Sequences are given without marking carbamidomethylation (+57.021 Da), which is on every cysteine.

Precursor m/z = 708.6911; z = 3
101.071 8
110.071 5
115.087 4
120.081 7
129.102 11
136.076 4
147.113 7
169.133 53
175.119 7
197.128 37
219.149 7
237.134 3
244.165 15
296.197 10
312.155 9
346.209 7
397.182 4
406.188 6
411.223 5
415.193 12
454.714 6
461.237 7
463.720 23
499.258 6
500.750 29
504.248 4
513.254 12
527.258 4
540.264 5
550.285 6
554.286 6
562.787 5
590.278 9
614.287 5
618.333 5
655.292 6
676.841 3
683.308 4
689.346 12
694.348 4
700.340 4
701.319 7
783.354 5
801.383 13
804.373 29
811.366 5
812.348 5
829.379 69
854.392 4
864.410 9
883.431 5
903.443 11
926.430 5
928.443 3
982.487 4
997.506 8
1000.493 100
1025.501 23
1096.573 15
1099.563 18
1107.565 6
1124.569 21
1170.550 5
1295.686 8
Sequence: GREPSSSQPVVPVDVEDQAK - secure, 99%
Modified residues: none | Monoisotopic mass: 2123.0495 Da | Error: +0.9 ppm | From protein: Pre-B-cell leukemia transcription factor-interacting protein 1 (Pbxip1, Q3TVI8) | Observed mass: 2123.051 Da | Stretches of unproven order: G1-S5, Q18-A19
Identified fragments:
| m/z | ion |
|---|---|
| 101.071 | imm Q |
| 129.102 | y1-H2O |
| 147.113 | y1 |
| 169.133 | internal-PV-CO |
| 197.128 | internal-PV |
| 296.197 | internal-PVV |
| 312.155 | internal-PVD |
| 346.209 | y3 |
| 406.188 | b8-H2O²⁺ |
| 411.223 | internal-VPVD |
| 415.193 | b8²⁺ |
| 454.714 | b9-H2O²⁺ |
| 461.237 | y4 |
| 463.720 | b9²⁺ |
| 500.750 | y9²⁺ |
| 504.248 | b10-H2O²⁺ |
| 513.254 | b10²⁺ |
| 527.258 | b5 |
| 540.264 | internal-PVDVE |
| 550.285 | y10²⁺ |
| 562.787 | b11²⁺ |
| 590.278 | y5 |
| 614.287 | b6 |
| 655.292 | internal-PVDVED |
| 683.308 | b7-H2O |
| 689.346 | y6 |
| 701.319 | b7 |
| 801.383 | a8 |
| 804.373 | y7 |
| 811.366 | b8-H2O |
| 812.348 | b8-NH3 |
| 829.379 | b8 |
| 903.443 | y8 |
| 926.430 | b9 |
| 982.487 | y9-H2O |
| 997.506 | a10 |
| 1000.493 | y9 |
| 1025.501 | b10 |
| 1096.573 | a11 |
| 1099.563 | y10 |
| 1124.569 | b11 |
| 1295.686 | y12 |

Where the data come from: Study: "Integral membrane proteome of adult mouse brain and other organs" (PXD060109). The sample was taken from Mus musculus. Recorded for this sample: genotype: wild type; material: skeletal muscle; extract: integral membrane fraction (carbonate-extracted); time: adult. Proteins were subjected to digestion with trypsin.